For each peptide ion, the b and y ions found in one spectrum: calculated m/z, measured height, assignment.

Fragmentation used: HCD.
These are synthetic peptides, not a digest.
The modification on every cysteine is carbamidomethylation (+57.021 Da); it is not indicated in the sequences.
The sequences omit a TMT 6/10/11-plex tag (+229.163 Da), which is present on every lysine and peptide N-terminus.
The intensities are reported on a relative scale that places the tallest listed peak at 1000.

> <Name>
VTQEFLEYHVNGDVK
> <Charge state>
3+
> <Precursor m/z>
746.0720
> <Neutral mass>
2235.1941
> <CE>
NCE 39
687.39 1000 [b4]
1076.58 990 [b7]
761.44 940 [y5]
834.46 910 [b5]
475.34 860 [y2]
376.28 660 [y1]
860.50 540 [y6]
947.54 500 [b6]
647.39 400 [y4]
1239.65 400 [b8]
329.24 230 [b1]
558.34 220 [b3]
430.29 180 [b2]
499.29 150 [y7^2]
590.37 110 [y3]
688.86 90 [b9^2]
997.56 80 [y7]
1160.63 40 [y8]
580.82 30 [y8^2]
881.44 30 [b13^2]
1289.67 30 [y9]

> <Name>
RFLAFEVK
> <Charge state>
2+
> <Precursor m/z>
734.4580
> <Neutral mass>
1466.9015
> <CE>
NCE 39
376.28 1000 [y1]
386.27 900 [b1]
993.57 670 [b6]
475.34 610 [y2]
604.39 370 [y3]
751.46 320 [y4]
717.46 230 [b4]
533.34 220 [b2]
822.49 210 [y5]
646.42 200 [b3]
1082.64 190 [y7]
864.53 160 [b5]
1092.64 150 [b7]
935.58 140 [y6]
497.29 100 [b6^2]

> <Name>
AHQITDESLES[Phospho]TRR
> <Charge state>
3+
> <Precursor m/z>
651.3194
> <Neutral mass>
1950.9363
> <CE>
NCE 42
438.27 1000 [b2]
283.67 950 [b3^2]
175.12 540 [y1]
566.32 540 [b3]
301.21 320 [b1]
448.25 220 [b6^2]
219.64 130 [b2^2]
340.21 130 [b4^2]
895.48 120 [b6]
679.41 110 [b4]
390.73 50 [b5^2]
512.77 50 [b7^2]
216.64 40 [y3^2]
331.22 30 [y2]
556.28 30 [b8^2]
780.46 30 [b5]
1024.53 20 [b7]
166.11 10 [y2^2]
1111.56 10 [b8]

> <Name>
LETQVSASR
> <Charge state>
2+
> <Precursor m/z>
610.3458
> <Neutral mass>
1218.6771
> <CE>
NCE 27
175.12 1000 [y1]
472.30 960 [b2]
877.44 880 [y8]
748.39 850 [y7]
343.25 830 [b1]
800.47 630 [b5]
1045.57 610 [b8]
701.40 520 [b4]
958.54 410 [b7]
887.50 360 [b6]
573.34 230 [b3]
420.22 220 [y4]
647.35 170 [y6]
262.15 120 [y2]
333.19 120 [y3]
519.29 110 [y5]

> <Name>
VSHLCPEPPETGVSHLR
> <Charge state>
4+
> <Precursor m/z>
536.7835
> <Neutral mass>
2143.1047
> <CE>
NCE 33
526.77 1000 [b7^2]
546.79 800 [y10^2]
413.73 510 [b5^2]
512.29 480 [y4]
575.30 400 [b8^2]
553.33 310 [b3]
668.38 260 [y6]
769.43 210 [y7]
277.17 180 [b3^2]
385.22 150 [y7^2]
666.41 150 [b4]
688.35 140 [b10^2]
826.44 140 [b5]
256.65 120 [y4^2]
333.71 120 [b4^2]
425.26 110 [y3]
498.27 110 [y9^2]
611.36 100 [y5]
334.70 90 [y6^2]
1052.54 90 [b7]
175.12 70 [y1]
288.20 60 [y2]
767.38 60 [b12^2]
898.47 60 [y8]
995.53 60 [y9]
306.18 50 [y5^2]
416.27 50 [b2]
659.84 50 [y12^2]
213.13 40 [y3^2]
440.23 40 [y12^3]
1092.58 40 [y10]
257.15 30 [y7^3]
364.86 30 [y10^3]
462.25 30 [b6^2]
329.24 20 [b1]
493.57 20 [y13^3]
738.87 20 [b11^2]
739.86 20 [y13^2]
623.83 10 [b9^2]